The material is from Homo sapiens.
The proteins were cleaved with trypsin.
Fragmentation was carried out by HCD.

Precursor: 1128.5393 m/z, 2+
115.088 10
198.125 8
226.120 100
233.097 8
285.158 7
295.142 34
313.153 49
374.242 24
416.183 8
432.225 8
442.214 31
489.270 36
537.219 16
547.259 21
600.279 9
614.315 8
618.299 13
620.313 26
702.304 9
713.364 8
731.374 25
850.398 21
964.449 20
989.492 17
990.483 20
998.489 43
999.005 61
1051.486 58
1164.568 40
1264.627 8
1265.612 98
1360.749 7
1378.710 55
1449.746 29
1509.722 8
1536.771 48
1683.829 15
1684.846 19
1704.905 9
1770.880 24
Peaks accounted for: [(374.242, "y3"), (489.270, "y4"), (620.313, "y5"), (850.398, "y7"), (964.449, "y8"), (1051.486, "y9"), (1164.568, "y10"), (1265.612, "y11"), (1378.710, "y12"), (1449.746, "y13"), (1536.771, "y14"), (1683.829, "y15"), (1770.880, "y16"), (998.489, "y18++"), (989.492, "y18-H2O++"), (702.304, "b6-H2O"), (233.097, "a2"), (198.125, "int(PQ-CO)"), (226.120, "int(PQ)"), (295.142, "int(PQS-H2O)"), (313.153, "int(PQS)"), (547.259, "int(PQSFS)"), (1684.846, "y15 isotope")]
Top hit: EMPQSFSAITLSNTEMN[Deamidated]NIK
ID confidence: 0.98
Mods: deamidation on N17 | Formula: C95H154N24O35S2 | Error: +8.4 ppm | Explained intensity: 76% | Backbone bonds with an ion: 14 of 19 | From protein: Aprataxin and PNK-like factor (APLF, Q8IW19) | Precursor neutral mass: 2255.064 Da | Order not shown by the fragments: E1-M2, P3-Q4, T14-E15, N18-K20